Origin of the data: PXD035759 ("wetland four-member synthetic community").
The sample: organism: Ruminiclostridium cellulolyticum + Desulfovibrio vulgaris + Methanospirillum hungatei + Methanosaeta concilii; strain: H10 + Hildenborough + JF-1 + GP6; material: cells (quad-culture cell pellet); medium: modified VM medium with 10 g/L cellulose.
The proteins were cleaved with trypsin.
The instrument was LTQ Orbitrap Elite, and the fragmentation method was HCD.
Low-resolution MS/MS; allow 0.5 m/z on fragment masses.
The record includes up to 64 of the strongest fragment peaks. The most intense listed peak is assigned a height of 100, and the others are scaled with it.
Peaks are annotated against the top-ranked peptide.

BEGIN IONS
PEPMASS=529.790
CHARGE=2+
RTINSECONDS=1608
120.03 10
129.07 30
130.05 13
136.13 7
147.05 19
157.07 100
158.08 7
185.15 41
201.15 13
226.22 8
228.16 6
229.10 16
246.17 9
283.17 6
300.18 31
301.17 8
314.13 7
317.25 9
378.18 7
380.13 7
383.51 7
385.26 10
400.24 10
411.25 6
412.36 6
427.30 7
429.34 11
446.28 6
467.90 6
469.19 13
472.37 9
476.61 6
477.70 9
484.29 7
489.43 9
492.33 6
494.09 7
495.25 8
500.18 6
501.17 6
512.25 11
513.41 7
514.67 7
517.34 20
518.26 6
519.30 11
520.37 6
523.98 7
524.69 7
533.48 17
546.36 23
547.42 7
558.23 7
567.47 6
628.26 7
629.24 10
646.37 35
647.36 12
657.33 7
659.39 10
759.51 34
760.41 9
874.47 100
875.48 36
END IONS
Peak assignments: {"147.05": "y1 +K", "246.17": "y2 +V", "317.25": "y3 +A", "446.28": "y4 +E", "517.34": "y5 +A", "646.37": "y6 +E", "759.51": "y7 +L", "874.47": "y8 +D", "185.15": "b2 +AL", "300.18": "b3 +D", "129.07": "y1-H2O", "228.16": "y2-H2O", "229.10": "y2-NH3", "628.26": "y6-H2O", "629.24": "y6-NH3", "157.07": "a2", "385.26": "a4", "518.26": "y5+i", "647.36": "y6+i", "760.41": "y7+i", "875.48": "y8+i"}
Best candidate: ALDLEAEAVK
Assignment confidence: 99%
Chemical formula: C46H79N11O17; Matched intensity: 60%; Protein match: Serine--tRNA ligase (serS, Q72FH6); Protein's organism: Nitratidesulfovibrio vulgaris; Observed mass: 1057.565 Da; Order not fixed by the main ion series: A1-L2